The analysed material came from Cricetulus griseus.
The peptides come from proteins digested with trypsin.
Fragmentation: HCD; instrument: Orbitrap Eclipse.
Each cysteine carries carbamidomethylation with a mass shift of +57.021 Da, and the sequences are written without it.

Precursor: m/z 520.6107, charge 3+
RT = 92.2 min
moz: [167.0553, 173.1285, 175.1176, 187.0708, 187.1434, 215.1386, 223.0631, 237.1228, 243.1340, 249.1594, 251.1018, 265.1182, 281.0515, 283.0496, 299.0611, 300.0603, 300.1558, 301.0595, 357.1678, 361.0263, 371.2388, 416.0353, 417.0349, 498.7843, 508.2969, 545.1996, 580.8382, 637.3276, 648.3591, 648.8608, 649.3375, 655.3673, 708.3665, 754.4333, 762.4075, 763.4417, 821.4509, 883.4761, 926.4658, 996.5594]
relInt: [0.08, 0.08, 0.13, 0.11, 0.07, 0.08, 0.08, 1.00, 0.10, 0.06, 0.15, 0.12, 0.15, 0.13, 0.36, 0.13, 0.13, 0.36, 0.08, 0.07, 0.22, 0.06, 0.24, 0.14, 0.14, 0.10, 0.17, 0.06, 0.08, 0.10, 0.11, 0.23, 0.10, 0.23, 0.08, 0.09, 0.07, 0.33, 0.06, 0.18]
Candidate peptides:
* TYGEILEVFHPVR | 0.99
Calculated mass: 1558.8144 Da
Precursor mass error: -2.6 ppm
Bonds covered: 8 of 12
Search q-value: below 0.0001
Protein match: NADH dehydrogenase [ubiquinone] 1 subunit C2 (Ndufc2, G3I5D2)
Residues: 108-120
Observed mass: 1558.810 Da
Interpreted peaks:
- 175.1176: y1
- 371.2388: y3
- 508.2969: y4
- 655.3673: y5
- 754.4333: y6
- 883.4761: y7
- 996.5594: y8
- 498.7843: y8²⁺
- 648.3591: y11²⁺
- 265.1182: b2
- 237.1228: a2
- 187.0708: GE internal
- 215.1386: EI-CO internal
- 243.1340: EI internal
- 300.1558: GEI internal
- 648.8608: y11²⁺+i